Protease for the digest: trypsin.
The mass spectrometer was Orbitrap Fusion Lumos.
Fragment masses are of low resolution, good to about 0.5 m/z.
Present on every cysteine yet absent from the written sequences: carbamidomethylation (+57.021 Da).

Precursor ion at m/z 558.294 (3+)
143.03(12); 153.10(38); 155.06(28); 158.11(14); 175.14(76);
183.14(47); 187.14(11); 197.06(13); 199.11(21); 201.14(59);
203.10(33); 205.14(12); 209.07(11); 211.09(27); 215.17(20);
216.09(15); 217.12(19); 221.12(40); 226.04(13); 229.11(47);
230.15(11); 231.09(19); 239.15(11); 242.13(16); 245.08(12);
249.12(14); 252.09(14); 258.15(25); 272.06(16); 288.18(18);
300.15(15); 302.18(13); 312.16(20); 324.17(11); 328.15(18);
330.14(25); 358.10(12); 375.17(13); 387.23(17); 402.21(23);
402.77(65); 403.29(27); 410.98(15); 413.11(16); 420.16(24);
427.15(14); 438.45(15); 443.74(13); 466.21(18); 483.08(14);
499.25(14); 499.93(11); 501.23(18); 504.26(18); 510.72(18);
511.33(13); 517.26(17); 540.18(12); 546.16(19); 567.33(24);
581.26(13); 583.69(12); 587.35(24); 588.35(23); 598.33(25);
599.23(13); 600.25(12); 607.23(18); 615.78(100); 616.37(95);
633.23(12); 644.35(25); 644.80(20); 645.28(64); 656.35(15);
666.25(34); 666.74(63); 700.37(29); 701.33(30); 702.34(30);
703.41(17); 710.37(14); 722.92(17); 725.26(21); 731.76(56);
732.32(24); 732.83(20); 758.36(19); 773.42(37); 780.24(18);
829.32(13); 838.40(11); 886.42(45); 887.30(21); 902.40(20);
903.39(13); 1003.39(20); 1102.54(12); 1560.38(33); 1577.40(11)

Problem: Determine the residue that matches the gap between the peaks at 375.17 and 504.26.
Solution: Gap 129.09: glutamate (E), residue mass 129.04.

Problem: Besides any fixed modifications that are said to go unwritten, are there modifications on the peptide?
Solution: No, none.

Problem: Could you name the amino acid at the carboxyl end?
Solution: Arginine (R)

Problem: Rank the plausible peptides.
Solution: LPMTPITDSGRETVR - 99%

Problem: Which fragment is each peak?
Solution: y1-NH3 (158.11), y1 (175.14), a2 (183.14), b2 (211.09), b3-H2O (324.17), y3 (375.17), y7^2 (402.77), y4 (504.26), y9^2 (510.72), b5 (540.18), y10^2 (567.33), y11^2 (615.78), y12^2 (666.74), b13^2 or y6-NH3 (700.37), y13^2 (731.76)